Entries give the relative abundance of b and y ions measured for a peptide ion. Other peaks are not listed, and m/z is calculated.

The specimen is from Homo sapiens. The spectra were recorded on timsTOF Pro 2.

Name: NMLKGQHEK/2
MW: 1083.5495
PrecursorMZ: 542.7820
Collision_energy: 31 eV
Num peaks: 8
276.155 88 y2
413.214 100 y3
541.273 18 y4
544.291 83 b5
598.294 41 y5
726.389 70 y6
809.409 38 b7
839.473 38 y7

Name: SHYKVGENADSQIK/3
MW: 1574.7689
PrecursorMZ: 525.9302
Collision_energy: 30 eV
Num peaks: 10
388.162 38 b3
475.287 45 y4
493.738 86 b9 2+
516.257 27 b4
551.252 71 b10 2+
590.314 100 y5
661.352 50 y6
775.394 21 y7
1060.527 49 y10
1188.622 12 y11

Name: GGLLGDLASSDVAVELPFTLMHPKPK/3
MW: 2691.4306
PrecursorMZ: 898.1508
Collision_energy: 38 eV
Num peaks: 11
398.240 15 b5
469.313 62 y4
513.267 29 b6
598.336 53 y10 2+
626.351 100 b7
697.388 36 b8
1034.051 54 y19 2+
1098.613 51 y9
1176.617 56 y22 2+
1195.666 15 y10
1255.653 32 b14

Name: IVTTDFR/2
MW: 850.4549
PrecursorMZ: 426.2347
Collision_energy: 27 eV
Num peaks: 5
322.187 74 y2
437.214 12 y3
538.262 22 y4
639.310 100 y5
738.378 30 y6

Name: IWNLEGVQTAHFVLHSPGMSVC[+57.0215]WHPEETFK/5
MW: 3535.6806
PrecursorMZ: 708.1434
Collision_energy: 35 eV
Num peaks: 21
300.171 81 b2
375.687 13 y6 2+
395.229 100 y3
414.214 73 b3
444.217 49 y7 2+
527.298 71 b4
710.322 58 y11 2+
713.362 52 b6
750.367 42 y6
775.842 25 y12 2+
812.430 17 b7
852.879 27 y14 2+
887.426 51 y7
896.395 66 y15 2+
940.489 25 b8
1073.505 14 y8
1144.535 78 y19 2+
1233.536 27 y9
1325.638 27 b23 2+
1332.604 12 y10
1419.636 12 y11

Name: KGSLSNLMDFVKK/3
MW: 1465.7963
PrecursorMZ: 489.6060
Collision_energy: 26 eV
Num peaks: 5
275.208 16 y2
374.276 43 y3
587.315 100 b6
636.372 48 y5
700.399 66 b7

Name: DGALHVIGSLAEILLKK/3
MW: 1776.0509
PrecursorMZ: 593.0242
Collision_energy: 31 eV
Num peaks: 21
275.208 6 y2
388.292 100 y3
407.773 46 y7 2+
425.725 39 b9 2+
464.315 22 y8 2+
494.236 86 b5
501.376 22 y4
593.304 23 b6
614.460 47 y5
706.388 12 b7
710.948 6 y13 2+
743.503 15 y6
763.410 7 b8
814.540 5 y7
850.442 7 b9
927.624 7 y8
963.526 15 b10
1034.563 28 b11
1071.677 21 y10
1163.605 19 b12
1184.761 18 y11

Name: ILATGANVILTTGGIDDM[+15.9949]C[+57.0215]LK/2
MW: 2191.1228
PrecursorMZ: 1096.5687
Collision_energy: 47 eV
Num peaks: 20
420.228 20 y3
456.282 31 b5
527.319 10 b6
567.263 30 y4
641.362 100 b7
682.290 11 y5
740.430 48 b8
797.317 21 y6
853.514 22 b9
966.598 20 b10
967.422 22 y8
1024.444 22 y9
1067.646 42 b11
1125.491 49 y10
1226.539 11 y11
1339.623 25 y12
1395.821 30 b15
1452.707 24 y13
1551.776 24 y14
1665.819 28 y15